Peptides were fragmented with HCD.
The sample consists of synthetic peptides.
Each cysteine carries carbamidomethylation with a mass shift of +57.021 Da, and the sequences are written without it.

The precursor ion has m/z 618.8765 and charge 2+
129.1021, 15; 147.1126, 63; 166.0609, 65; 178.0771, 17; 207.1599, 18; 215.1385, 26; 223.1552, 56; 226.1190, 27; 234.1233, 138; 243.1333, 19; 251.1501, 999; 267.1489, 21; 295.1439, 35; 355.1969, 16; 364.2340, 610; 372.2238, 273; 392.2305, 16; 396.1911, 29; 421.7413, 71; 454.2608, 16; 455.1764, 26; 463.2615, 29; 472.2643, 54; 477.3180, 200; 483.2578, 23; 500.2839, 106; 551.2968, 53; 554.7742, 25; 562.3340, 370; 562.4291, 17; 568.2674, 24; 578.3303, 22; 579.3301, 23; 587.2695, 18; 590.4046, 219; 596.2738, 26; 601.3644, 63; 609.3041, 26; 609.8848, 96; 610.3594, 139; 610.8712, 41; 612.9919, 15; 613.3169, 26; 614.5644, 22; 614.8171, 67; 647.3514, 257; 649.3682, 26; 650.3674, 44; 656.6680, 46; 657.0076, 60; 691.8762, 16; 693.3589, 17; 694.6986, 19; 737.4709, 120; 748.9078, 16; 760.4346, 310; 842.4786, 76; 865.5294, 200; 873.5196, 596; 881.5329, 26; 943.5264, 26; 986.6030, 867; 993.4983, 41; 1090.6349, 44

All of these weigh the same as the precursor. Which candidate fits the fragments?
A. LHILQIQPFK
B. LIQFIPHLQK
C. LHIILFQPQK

LHIILFQPQK, choice C. Counting the matched b and y ions gives 9 for A, 3 for B and 15 for C.

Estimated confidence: 0.99
Ion assignments: 129.1021 is y1-18; 147.1126 is y1; 223.1552 is a2; 226.1190 is internal-QP; 251.1501 is b2; 355.1969 is y3-17; 364.2340 is b3; 372.2238 is y3; 477.3180 is b4; 483.2578 is y4-17; 500.2839 is y4; 562.3340 is y9(2+); 590.4046 is b5; 610.3594 is prec-17(2+); 647.3514 is y5; 737.4709 is b6; 760.4346 is y6; 865.5294 is b7; 873.5196 is y7; 986.6030 is y8; 1090.6349 is b9